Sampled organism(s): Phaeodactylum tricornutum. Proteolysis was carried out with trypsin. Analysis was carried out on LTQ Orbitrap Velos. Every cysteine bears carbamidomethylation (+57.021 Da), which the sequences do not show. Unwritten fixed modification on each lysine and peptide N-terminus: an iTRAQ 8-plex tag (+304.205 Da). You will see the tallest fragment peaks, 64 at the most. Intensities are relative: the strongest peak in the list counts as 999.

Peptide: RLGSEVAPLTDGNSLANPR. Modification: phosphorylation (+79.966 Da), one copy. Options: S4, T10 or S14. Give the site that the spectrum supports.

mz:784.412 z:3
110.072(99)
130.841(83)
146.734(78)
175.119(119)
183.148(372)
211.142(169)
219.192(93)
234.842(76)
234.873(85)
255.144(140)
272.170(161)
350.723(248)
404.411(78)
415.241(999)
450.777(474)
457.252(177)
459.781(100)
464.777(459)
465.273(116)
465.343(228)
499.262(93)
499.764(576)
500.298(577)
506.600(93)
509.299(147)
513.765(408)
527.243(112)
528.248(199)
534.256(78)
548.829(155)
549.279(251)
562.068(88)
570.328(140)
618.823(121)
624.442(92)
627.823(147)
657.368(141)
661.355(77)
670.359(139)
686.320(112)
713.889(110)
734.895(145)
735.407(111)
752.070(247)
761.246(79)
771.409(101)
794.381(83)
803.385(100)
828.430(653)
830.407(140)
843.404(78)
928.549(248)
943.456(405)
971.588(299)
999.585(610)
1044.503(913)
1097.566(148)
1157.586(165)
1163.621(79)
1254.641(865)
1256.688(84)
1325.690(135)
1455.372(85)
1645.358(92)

Result: site S4, RLGS[Phospho]EVAPLTDGNSLANPR. Ion evidence (b6^2+ at 513.765, y10 at 1044.503 and y12 at 1254.641) fits S4, not T10. Agreement with y8 at 828.430, y10 at 1044.503 and y12 at 1254.641 is found for S4 but not for S14.

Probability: 0.90
Identified fragments: 415.241 = b5-H3PO4^2+; 1044.503 = y10; 1254.641 = y12; 828.430 = y8; 999.585 = b7-H3PO4; 500.298 = b7-H3PO4^2+; 464.777 = b6-H3PO4^2+; 513.765 = b6^2+; 943.456 = y9; 183.148 = internal PL-CO; 549.279 = b7^2+; 350.723 = b4-H3PO4^2+; 928.549 = b6-H3PO4; 457.252 = y4; 211.142 = internal PL; 1157.586 = y11; 272.170 = y2; 548.829 = b8-H3PO4^2+; 1097.566 = b7; 627.823 = y12^2+; 657.368 = y6; 570.328 = y5; 255.144 = y2-NH3; 1325.690 = y13; 618.823 = y12-H2O^2+; 175.119 = y1; 771.409 = y7